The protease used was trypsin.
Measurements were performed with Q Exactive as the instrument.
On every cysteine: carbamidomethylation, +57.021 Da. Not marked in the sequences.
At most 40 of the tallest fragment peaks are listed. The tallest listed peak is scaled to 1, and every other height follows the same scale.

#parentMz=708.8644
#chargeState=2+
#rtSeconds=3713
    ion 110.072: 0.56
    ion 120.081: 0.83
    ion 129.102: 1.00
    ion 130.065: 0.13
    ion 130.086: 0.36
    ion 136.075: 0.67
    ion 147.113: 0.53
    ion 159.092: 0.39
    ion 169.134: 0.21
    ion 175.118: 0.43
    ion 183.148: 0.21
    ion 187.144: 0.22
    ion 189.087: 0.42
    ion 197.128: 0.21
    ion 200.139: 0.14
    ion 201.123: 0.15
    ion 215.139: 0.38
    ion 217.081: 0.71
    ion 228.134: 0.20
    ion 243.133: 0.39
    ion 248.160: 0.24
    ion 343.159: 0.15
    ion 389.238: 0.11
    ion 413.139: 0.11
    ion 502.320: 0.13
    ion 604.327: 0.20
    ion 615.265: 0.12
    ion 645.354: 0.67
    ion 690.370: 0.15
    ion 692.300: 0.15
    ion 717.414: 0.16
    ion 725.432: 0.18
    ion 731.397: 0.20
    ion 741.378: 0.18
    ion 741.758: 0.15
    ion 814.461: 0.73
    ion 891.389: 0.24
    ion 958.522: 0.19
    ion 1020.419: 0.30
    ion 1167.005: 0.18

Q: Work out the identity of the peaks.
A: 129.102 y1-H2O, 217.081 b2, 147.113 y1, 189.087 a2, 130.086 y1-NH3, 731.397 y6, 958.522 y8, 343.159 LND internal, 502.320 y4, 389.238 y3

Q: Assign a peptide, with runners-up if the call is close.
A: SELENLNDILEK
Confidence: firm
Alternative assignments: none